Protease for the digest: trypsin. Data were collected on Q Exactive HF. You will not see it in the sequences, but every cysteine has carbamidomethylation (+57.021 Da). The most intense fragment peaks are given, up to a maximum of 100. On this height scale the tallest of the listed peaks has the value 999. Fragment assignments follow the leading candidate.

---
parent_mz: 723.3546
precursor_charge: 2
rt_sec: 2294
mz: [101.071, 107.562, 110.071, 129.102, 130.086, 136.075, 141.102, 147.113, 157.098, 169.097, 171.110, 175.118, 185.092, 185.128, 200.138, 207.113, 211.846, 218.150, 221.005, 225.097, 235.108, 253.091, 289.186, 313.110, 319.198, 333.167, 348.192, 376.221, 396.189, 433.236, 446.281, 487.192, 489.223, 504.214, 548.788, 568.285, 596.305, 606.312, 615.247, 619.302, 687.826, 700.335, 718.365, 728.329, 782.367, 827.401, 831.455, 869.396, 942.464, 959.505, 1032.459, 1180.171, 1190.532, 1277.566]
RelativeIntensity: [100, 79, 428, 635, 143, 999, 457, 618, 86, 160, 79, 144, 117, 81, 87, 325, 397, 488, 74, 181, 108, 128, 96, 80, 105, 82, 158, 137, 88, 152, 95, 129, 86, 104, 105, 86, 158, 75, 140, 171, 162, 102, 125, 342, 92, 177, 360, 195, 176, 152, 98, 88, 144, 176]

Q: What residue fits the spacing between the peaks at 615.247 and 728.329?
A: A residue mass of 113.084, that of leucine or isoleucine (L/I), matches the observed gap of 113.082.

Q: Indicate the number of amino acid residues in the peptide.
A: 13 residues in total.

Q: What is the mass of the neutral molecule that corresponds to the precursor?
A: Subtract 1.00728 from the m/z and multiply the result by 2: 1444.695 Da.

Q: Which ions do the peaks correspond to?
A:
- 101.071: immonium Q
- 110.071: immonium H
- 129.102: y1-H2O
- 130.086: y1-NH3
- 136.075: immonium Y
- 147.113: y1
- 200.138: y2-H2O
- 207.113: a2
- 218.150: y2
- 225.097: internal DH-CO
- 235.108: b2
- 253.091: internal DH
- 289.186: y3
- 376.221: y4
- 487.192: b4
- 548.788: y10++
- 606.312: y11++
- 615.247: b5
- 619.302: y6
- 687.826: y12++
- 700.335: a6
- 718.365: y7
- 728.329: b6
- 827.401: b7
- 831.455: y8
- 959.505: y9

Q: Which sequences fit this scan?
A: AYDHQLVDQSAAK [99%]

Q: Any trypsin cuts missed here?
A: Count: 0.